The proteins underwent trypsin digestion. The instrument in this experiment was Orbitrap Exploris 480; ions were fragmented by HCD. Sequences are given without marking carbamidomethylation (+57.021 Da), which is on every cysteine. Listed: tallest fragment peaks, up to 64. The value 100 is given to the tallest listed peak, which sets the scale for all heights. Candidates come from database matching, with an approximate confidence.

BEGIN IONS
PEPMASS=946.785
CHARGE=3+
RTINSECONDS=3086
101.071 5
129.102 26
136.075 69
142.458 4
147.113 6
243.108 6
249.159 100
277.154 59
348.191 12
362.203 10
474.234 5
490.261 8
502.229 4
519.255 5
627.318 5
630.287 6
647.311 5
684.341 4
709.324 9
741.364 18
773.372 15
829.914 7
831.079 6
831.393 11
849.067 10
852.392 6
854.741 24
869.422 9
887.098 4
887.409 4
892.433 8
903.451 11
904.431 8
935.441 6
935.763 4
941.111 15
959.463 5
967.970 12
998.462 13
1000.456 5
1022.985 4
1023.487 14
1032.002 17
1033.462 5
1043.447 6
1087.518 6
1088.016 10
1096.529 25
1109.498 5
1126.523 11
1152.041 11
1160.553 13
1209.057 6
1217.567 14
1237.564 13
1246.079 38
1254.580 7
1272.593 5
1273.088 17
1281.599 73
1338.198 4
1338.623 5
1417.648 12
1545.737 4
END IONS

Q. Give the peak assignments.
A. 147.113 -> y1, 362.203 -> y3, 490.261 -> y4, 627.318 -> y5, 684.341 -> y6, 741.364 -> y7, 869.422 -> y8, 998.462 -> y9, 1126.523 -> y10, 1254.580 -> y11, 1417.648 -> y12, 709.324 -> y12++, 1545.737 -> y13, 773.372 -> y13++, 829.914 -> y14++, 903.451 -> y15++, 967.970 -> y16++, 1032.002 -> y17++, 1096.529 -> y18++, 1160.553 -> y19++, 1217.567 -> y20++, 1246.079 -> y21++, 1281.599 -> y22++, 854.741 -> y22+++, 892.433 -> y23+++, 277.154 -> b2, 348.191 -> b3, 519.255 -> b5, 647.311 -> b6, 1033.462 -> b9, 129.102 -> y1-H2O, 852.392 -> y8-NH3, 1109.498 -> y10-NH3, 1237.564 -> y11-NH3, 959.463 -> y16-NH3++, 1022.985 -> y17-H2O++, 1023.487 -> y17-NH3++, 1087.518 -> y18-H2O++, 1088.016 -> y18-NH3++, 1152.041 -> y19-NH3++, 1209.057 -> y20-NH3++, 1272.593 -> y22-H2O++, 1273.088 -> y22-NH3++, 502.229 -> b5-NH3, 630.287 -> b6-NH3, 249.159 -> a2, 941.111 -> prec-NH3+++, 243.108 -> int(NQ), 101.071 -> immonium Q, 136.075 -> immonium Y

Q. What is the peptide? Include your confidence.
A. YLAGNQEQEFLKYQQEQGGHQSQK
Chance of being right: 99%